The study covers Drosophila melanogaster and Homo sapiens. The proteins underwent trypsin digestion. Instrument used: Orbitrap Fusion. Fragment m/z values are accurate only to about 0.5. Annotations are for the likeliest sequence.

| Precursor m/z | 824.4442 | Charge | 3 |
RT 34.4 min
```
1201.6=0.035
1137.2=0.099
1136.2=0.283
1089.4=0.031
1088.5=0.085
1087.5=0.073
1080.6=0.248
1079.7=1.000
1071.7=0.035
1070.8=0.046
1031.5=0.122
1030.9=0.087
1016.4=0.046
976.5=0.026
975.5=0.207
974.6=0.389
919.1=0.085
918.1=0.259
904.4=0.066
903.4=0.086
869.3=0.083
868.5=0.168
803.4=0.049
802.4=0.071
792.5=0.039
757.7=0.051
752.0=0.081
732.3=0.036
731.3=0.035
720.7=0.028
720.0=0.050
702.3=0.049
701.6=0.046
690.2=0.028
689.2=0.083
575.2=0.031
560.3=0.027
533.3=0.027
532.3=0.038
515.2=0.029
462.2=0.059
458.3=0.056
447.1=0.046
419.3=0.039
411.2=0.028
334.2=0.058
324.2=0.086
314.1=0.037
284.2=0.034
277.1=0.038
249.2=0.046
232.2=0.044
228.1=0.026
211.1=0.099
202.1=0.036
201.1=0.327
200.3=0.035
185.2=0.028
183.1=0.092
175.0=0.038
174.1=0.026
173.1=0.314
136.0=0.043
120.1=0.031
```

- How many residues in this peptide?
  It has 22 residues.

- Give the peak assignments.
  - 173.1: a2
- 175.0: y1
- 183.1: b2-18
- 201.1: b2
- 232.2: y2
- 314.1: b3
- 411.2: b4
- 458.3: y8^2+
- 462.2: y4
- 575.2: y5
- 689.2: y6
- 690.2: y6 13C
- 752.0: y20-18^3+ or y20-17^3+
- 802.4: y7
- 868.5: y15^2+
- 918.1: y16^2+
- 974.6: y17^2+
- 1016.4: y9
- 1031.5: y18^2+
- 1079.7: y19^2+
- 1136.2: y20^2+

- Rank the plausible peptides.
  TVLPLLVSMDRDDTLINITEGR
Chance of being right: 99%

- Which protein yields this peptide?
  Mediator of RNA polymerase II transcription subunit 8 (MED8, A1ZBT5, Drosophila melanogaster), residues 75 to 96.

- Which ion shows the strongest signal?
  Peak at m/z 1079.7, assigned y19^2+: the last 19 residues (PLLVSMDRDDTLINITEGR), charge 2+.

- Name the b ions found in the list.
  b2, b3 and b4.

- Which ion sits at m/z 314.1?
  You are looking at b3 at m/z 314.1, which corresponds to the first 3 residues (TVL), charge 1+.